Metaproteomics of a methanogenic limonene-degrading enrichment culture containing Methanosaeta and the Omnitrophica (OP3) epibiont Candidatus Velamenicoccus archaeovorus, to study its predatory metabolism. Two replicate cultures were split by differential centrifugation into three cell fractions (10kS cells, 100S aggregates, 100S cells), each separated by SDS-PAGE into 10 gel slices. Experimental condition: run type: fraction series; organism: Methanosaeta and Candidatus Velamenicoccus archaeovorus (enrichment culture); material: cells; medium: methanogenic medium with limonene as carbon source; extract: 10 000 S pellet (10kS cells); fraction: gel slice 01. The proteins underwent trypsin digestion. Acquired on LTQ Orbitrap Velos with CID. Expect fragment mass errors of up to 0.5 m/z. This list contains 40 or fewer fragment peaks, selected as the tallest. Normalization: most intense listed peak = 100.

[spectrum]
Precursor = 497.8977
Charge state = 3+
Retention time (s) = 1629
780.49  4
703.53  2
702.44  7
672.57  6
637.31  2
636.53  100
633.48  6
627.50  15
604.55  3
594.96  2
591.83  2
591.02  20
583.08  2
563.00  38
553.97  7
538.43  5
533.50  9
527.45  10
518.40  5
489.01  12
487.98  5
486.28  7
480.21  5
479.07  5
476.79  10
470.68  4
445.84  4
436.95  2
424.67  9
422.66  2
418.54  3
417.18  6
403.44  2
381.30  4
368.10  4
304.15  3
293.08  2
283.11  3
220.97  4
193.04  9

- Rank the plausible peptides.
  GYM(+15.99)AYEKDTLER
Posterior probability: 0.99
Could also be: none in contention

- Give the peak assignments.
  636.53 y10(2+), 563.00 y9(2+), 627.50 y10-H2O(2+), 527.45 y8(2+), 424.67 y10(3+), 193.04 a2, 417.18 y3, 633.48 y5, 538.43 b9(2+), 487.98 b8(2+), 368.10 b3, 220.97 b2, 381.30 y6(2+), 445.84 y7(2+), 304.15 y2

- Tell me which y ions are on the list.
  y2, y3, y5, y6, y7, y8, y9 and y10.

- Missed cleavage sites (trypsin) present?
  Missed sites: 1, after K7.

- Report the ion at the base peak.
  Peak m/z 636.53 -> y10(2+): the last 10 residues (MAYEKDTLER), charge 2+.

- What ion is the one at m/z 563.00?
  The m/z 563.00 peak is y9(2+), meaning the last 9 residues (AYEKDTLER), charge 2+.